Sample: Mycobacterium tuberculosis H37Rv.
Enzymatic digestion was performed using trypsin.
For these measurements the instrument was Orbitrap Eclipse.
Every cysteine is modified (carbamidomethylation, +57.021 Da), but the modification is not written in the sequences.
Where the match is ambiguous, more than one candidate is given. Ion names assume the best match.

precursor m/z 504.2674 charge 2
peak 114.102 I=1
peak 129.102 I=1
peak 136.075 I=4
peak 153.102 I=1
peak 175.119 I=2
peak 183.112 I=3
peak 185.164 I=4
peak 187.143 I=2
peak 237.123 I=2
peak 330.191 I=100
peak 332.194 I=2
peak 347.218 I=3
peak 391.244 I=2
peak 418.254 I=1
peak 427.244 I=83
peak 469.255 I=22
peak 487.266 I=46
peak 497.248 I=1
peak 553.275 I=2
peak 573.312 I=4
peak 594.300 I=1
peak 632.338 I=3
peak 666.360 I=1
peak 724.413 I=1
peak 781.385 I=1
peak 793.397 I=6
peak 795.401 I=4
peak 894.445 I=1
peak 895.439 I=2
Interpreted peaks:
mz,ion
175.119,y1
573.312,y6
793.397,y8
894.445,y9
187.143,a2
136.075,imm. Y
Call: LTGYGGGINR, 0.90
Monoisotopic mass: 1006.5196 Da
Precursor mass error: +0.6 ppm
Backbone bonds with an ion: 4 of 9
Taxon: Mycobacterium tuberculosis